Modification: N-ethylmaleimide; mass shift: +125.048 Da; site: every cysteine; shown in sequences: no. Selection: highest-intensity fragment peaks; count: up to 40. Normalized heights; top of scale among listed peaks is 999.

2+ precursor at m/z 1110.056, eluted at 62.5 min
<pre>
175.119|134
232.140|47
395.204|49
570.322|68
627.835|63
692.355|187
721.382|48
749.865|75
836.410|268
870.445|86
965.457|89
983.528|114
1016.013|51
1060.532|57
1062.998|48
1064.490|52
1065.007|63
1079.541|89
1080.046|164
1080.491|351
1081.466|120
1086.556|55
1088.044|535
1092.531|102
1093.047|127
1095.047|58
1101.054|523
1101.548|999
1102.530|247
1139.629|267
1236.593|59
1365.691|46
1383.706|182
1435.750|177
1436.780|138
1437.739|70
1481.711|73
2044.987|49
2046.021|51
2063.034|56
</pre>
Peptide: TSFGSLKDEDRIFTNLYGR
Confidence in the match: 98%
Monoisotopic mass: 2218.1018 Da | Intensity explained: 63% | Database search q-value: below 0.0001 | Observed mass: 2218.097 Da | Residues the ladder does not order: T1-S2, F3-K7, F13-L16
Labelled peaks:
  1101.548 precursor-17^2
  1101.054 precursor-18^2
  1080.491 b10
  836.410 b8
  1139.629 y9
  692.355 y11^2
  1383.706 y11
  175.119 y1
  983.528 y8
  965.457 b9
  870.445 y7
  749.865 y12^2
  1481.711 y12-17
  570.322 y9^2
  627.835 y10^2
  1236.593 b11
  1016.013 y17^2
  395.204 y3
  2044.987 b18
  721.382 b7
  232.140 y2
  1365.691 y11-18

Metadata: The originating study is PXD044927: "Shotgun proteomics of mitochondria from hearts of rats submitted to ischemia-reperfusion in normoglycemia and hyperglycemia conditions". Sample: Rattus norvegicus. Recorded for this sample: material: cardiac mitochondria; treatment: ex vivo ischemia-reperfusion; medium: hyperglycemic Krebs-Henseleit buffer. Proteolytic enzyme: trypsin. Instrument of acquisition: Q Exactive HF.